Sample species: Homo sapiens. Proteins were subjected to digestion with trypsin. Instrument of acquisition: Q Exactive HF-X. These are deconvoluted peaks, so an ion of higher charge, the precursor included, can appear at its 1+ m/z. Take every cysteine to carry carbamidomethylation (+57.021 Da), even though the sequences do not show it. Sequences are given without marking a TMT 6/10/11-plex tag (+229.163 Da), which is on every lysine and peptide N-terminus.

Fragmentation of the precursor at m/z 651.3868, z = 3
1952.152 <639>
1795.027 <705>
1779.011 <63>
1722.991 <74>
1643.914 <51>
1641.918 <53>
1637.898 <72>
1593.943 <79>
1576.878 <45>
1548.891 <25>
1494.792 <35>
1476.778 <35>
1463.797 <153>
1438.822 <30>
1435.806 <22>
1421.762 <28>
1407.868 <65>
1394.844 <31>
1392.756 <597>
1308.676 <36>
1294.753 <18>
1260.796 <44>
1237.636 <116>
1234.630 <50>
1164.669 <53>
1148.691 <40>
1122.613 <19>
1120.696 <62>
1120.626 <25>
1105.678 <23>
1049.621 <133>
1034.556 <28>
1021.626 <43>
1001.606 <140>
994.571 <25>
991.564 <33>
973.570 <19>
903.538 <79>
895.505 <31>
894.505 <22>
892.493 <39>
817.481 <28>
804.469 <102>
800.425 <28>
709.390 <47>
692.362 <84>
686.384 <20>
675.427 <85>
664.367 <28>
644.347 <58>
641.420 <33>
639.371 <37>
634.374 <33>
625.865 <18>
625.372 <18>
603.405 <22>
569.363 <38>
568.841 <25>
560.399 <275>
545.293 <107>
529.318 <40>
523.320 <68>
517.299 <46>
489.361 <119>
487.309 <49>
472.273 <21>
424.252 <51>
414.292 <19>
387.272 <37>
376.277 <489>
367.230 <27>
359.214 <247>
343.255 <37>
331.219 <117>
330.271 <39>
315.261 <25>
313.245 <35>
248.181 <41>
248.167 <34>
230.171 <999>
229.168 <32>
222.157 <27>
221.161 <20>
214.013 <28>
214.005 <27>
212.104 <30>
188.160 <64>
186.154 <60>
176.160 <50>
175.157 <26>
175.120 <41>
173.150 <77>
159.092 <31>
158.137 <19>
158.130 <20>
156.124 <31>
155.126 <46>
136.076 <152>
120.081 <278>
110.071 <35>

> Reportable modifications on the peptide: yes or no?
No, nothing to report.

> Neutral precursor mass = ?
Taking the proton mass 1.00728 off the m/z and then multiplying by 3 gives 1951.139 Da.

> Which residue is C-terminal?
K, lysine.

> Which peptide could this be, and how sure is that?
EWFKVEDAIK
Estimated probability: 0.99

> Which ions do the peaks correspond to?
y(1)+ at 376.28; y(2)+ at 489.36; y(3)+ at 560.40; y(4)+ at 675.43; y(5)+ at 804.47; y(6)+ at 903.54; y(7)+ at 1260.80; y(8)+ at 1407.87; y(9)+ at 1593.94; b(1)+ at 359.21; b(2)+ at 545.29; b(3)+ at 692.36; b(4)+ at 1049.62; b(5)+ at 1148.69; b(6)++ at 639.37; b(7)+ at 1392.76; b(8)+ at 1463.80; b(9)+ at 1576.88; a(1)+ at 331.22; a(2)+ at 517.30; a(3)+ at 664.37; a(4)+ at 1021.63; a(5)+ at 1120.70; a(8)+ at 1435.81; a(9)+ at 1548.89; p+ at 1952.15; F immonium at 120.08; W immonium at 159.09; whole tag at 230.17

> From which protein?
Diphosphoinositol polyphosphate phosphohydrolase 2 (NUDT4, Q9NZJ9), residues 118 to 127; the same sequence is also encoded elsewhere (other genes: 3).

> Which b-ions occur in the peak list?
b1, b2, b3, b4, b5, b6, b7, b8 and b9.

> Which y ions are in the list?
y1, y2, y3, y4, y5, y6, y7, y8 and y9.